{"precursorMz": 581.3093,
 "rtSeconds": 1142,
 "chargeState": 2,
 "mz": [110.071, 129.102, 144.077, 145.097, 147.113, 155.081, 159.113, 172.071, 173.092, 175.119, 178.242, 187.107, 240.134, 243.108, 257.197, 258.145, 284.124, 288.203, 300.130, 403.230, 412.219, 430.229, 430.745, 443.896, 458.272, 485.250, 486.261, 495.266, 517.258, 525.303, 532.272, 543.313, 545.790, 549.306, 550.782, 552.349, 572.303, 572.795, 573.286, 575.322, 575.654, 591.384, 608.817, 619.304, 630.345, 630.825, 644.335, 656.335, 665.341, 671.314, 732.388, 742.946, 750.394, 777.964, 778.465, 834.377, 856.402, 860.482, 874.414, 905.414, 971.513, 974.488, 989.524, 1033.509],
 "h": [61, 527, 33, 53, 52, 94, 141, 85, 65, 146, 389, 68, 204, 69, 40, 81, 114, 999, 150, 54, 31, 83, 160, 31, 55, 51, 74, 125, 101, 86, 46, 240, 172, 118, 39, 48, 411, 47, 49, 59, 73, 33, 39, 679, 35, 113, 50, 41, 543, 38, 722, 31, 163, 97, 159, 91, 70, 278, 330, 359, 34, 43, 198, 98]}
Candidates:
* ATEKISEDLR (very high, 99%)
Mods: none
Share of listed intensity explained: 58%
Neutral mass: 1160.604 Da
Stretches of unproven order: none
Interpreted peaks: 145.097 a2, 155.081 b2-H2O, 173.092 b2, 175.119 y1, 240.134 int EK-H2O, 258.145 int EK, 284.124 b3-H2O, 288.203 y2, 403.230 y3, 412.219 b4-H2O, 430.229 b4, 430.745 y7++, 485.250 b9-H2O++, 486.261 y8-H2O++, 495.266 y8++, 525.303 b5-H2O, 532.272 y4, 543.313 b5, 545.790 y9++, 572.303 precursor-H2O++, 572.795 precursor-NH3++, 619.304 y5, 630.345 b6, 732.388 y6, 856.402 b8-H2O, 860.482 y7, 874.414 b8, 971.513 y8-H2O, 989.524 y8

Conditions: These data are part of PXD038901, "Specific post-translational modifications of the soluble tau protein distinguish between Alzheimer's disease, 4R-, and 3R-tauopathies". The sample comes from Homo sapiens. Experimental condition: material: post mortem brain cortex. Protein digestion was performed with trypsin. Spectra from Orbitrap Fusion Lumos, fragmentation method HCD.